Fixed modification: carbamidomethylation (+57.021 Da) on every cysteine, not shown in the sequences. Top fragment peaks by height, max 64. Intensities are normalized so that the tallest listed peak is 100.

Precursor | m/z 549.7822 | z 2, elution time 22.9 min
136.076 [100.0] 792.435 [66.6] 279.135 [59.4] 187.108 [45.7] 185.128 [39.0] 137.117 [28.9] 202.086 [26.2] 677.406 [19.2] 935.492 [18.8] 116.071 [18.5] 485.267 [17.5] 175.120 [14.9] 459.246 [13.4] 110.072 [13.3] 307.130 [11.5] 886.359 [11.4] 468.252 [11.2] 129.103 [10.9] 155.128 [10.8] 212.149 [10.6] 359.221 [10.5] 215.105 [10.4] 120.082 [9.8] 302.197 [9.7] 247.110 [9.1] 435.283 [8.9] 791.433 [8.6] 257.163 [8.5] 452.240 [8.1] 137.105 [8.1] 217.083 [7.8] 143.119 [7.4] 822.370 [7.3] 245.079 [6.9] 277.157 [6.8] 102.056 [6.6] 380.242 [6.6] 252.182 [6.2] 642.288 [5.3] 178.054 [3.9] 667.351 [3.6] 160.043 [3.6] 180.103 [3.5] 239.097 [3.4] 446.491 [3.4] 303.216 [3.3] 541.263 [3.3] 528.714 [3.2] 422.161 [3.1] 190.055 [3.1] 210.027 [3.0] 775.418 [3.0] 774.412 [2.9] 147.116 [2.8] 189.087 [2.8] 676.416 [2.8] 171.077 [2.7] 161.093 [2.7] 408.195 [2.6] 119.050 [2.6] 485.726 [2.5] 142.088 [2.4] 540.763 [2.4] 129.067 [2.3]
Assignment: YEEEINK(+8.01)R(+10.01)
Estimated probability: 90%
Precursor mass error: +2.4 ppm
Share of listed intensity explained: 29%
Cleavages seen: 4 of 7
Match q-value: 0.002
Identified fragments: 102.056 (immonium E); 136.076 (immonium Y); 185.128 (y1); 422.161 (b3); 435.283 (y3); 459.246 (y7-18^2); 468.252 (y7^2); 541.263 (prec-17^2); 677.406 (y5); 935.492 (y7)

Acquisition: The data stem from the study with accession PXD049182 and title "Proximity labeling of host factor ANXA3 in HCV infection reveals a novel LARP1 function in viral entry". Experimental condition: organism: Homo sapiens; hepatitis C virus; strain: Huh7.5; material: cell lysate streptavidin pull-down; extract: biotinylated proteins, streptavidin enrichment, in-gel trypsin digest. Enzyme used for proteolysis: trypsin. For these measurements the instrument was Q Exactive and fragmentation was done by HCD.